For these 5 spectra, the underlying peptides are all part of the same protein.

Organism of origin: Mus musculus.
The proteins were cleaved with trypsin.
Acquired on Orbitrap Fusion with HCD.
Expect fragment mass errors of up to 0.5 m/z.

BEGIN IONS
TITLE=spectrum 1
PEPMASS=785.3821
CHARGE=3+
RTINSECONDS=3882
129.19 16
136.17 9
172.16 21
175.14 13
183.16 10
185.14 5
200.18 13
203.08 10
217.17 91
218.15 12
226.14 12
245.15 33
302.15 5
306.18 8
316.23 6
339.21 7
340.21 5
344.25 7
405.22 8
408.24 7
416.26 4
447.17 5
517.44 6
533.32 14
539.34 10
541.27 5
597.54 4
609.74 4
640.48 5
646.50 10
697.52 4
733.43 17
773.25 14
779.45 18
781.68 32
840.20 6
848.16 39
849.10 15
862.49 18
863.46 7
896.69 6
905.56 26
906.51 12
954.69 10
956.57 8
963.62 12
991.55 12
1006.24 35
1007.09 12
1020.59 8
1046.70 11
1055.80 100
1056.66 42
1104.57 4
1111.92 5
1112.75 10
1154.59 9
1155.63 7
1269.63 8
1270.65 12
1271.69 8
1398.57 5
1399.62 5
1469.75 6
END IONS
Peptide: MIVCVNPKAEDYEESLQVMR
P(correct): 0.90
Assignments: 136.17 is imm(Y), 175.14 is y1, 203.08 is y3^2, 217.17 is a2, 245.15 is b2, 306.18 is y2, 316.23 is a3, 344.25 is b3, 405.22 is y3, 447.17 is b4, 533.32 is y4, 646.50 is y5, 733.43 is y6, 779.45 is prec-H2O^3, 848.16 is y14^2, 862.49 is y7, 863.46 is y7 isotope, 954.69 is y16^2, 956.57 is b9, 991.55 is y8, 1006.24 is y17^2, 1046.70 is y18-H2O^2, 1055.80 is y18^2, 1154.59 is y9, 1155.63 is y9 isotope, 1269.63 is y10, 1398.57 is y11, 1399.62 is y11 isotope, 1469.75 is y12

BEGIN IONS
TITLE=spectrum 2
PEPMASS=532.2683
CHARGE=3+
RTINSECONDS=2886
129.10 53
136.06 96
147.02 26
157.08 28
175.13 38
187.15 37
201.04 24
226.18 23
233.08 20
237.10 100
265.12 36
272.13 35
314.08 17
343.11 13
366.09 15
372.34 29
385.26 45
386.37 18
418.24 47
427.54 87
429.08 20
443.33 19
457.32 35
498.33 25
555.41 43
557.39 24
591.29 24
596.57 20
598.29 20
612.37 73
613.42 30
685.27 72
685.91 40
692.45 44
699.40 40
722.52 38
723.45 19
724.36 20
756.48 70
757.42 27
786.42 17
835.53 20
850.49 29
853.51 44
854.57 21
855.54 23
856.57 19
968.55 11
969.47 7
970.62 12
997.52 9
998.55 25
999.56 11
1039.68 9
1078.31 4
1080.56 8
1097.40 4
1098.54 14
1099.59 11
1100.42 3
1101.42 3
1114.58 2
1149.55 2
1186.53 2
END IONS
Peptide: TYTMTGSPGSGGLLPR
P(correct): 0.99
Assignments: 136.06 is imm(Y), 157.08 is y1-H2O, 175.13 is y1, 237.10 is a2, 265.12 is b2, 272.13 is y2, 366.09 is b3, 385.26 is y3, 427.54 is y9^2, 498.33 is y4, 555.41 is y5, 598.29 is b5, 612.37 is y6, 613.42 is y6 isotope, 699.40 is y7, 724.36 is b7-H2O, 756.48 is y8, 757.42 is y8 isotope, 835.53 is y9-H2O, 853.51 is y9, 854.57 is y9 isotope, 997.52 is y11, 1080.56 is y12-H2O, 1097.40 is b12, 1098.54 is y12, 1099.59 is y12 isotope

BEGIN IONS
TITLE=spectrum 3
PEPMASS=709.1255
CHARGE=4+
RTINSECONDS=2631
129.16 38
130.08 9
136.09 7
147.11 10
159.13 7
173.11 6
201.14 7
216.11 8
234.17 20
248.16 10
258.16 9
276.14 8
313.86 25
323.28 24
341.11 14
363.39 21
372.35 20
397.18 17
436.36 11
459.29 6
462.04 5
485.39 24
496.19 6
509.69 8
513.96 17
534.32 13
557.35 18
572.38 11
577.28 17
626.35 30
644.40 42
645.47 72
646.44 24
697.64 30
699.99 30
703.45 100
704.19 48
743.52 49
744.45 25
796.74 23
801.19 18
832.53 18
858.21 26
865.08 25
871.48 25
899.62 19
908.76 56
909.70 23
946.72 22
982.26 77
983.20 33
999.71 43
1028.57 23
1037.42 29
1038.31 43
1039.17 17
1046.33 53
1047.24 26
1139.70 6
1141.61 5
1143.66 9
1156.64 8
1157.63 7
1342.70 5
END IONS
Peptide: TRGGGQSVQFTDIETLKQELPTGSRK
P(correct): 0.99
Assignments: 129.16 is y1-H2O, 147.11 is y1, 258.16 is b2, 436.36 is b9^2, 509.69 is b10^2, 534.32 is y14^3, 557.35 is b6, 572.38 is y10^2 or y15^3, 626.35 is b7-H2O, 644.40 is b7, 645.47 is y6, 646.44 is y6 isotope, 743.52 is b8, 744.45 is b8 isotope, 796.74 is b22^3 or y21-H2O^3, 858.21 is y15^2, 871.48 is b9, 899.62 is y16-H2O^2, 908.76 is y16^2, 982.26 is y17^2, 1038.31 is b19^2, 1046.33 is y18^2, 1143.66 is y10 or b21^2

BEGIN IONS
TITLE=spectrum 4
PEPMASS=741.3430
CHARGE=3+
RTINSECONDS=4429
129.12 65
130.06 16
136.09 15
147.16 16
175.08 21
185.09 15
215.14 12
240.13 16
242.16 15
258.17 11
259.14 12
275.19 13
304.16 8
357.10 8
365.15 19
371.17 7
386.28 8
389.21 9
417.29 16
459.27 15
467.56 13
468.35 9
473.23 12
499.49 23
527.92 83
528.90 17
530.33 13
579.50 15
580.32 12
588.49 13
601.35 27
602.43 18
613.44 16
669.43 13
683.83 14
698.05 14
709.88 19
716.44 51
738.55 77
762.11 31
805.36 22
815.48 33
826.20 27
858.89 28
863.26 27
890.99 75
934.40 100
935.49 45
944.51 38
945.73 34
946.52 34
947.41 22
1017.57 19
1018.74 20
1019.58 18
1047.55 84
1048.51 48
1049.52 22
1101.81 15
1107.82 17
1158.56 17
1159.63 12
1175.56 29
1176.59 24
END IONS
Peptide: SNDRNSMEIQCEVDALLER
P(correct): 0.99
Assignments: 175.08 is y1, 185.09 is b2-NH3, 304.16 is y2, 417.29 is y3, 473.23 is b4, 530.33 is y4, 579.50 is b10-H2O^2 or y10-H2O^2, 588.49 is y10^2 or b10^2, 601.35 is y5, 716.44 is y6, 805.36 is b7, 815.48 is y7, 934.40 is b8, 935.49 is b8 isotope, 944.51 is y8, 1047.55 is y9, 1048.51 is y9 isotope, 1158.56 is y10-NH3 or b10-NH3, 1175.56 is y10 or b10

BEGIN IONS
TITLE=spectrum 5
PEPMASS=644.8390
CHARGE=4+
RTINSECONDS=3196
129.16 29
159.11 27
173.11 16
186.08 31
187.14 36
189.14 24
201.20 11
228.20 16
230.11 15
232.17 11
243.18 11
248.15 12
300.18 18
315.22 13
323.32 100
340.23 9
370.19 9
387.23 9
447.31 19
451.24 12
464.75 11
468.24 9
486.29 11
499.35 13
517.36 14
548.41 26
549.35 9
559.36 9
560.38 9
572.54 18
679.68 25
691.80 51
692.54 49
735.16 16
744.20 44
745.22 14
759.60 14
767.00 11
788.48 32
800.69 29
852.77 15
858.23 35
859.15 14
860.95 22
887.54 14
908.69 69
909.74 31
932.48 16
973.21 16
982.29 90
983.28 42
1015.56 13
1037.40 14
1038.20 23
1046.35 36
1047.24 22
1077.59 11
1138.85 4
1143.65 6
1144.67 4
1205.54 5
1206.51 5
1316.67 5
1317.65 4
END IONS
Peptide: GGGQSVQFTDIETLKQELPTGSRK
P(correct): 0.99
Assignments: 129.16 is y1-H2O, 300.18 is b4, 323.32 is y6^2, 370.19 is b5-NH3, 387.23 is b5, 447.31 is y4, 468.24 is b6-H2O, 486.29 is b6, 548.41 is y5, 549.35 is y5 isotope, 572.54 is y10^2 or y15^3, 679.68 is y12^2, 735.16 is y13-H2O^2, 744.20 is y13^2, 800.69 is y14^2, 858.23 is y15^2, 887.54 is y8, 908.69 is y16^2, 973.21 is y17-H2O^2, 982.29 is y17^2, 1015.56 is y9, 1046.35 is y18^2, 1143.65 is y10, 1144.67 is y10 isotope

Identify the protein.
Kinesin-like protein KIF23 (Kif23, E9Q5G3).

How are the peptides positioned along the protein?
TYTMTGSPGSGGLLPR (119-134), SNDRNSMEIQCEVDALLER (155-173), MIVCVNPKAEDYEESLQVMR (409-428), TRGGGQSVQFTDIETLKQELPTGSRK (876-901), GGGQSVQFTDIETLKQELPTGSRK (878-901).

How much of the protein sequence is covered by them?
8%, that is 81 of 953 residues.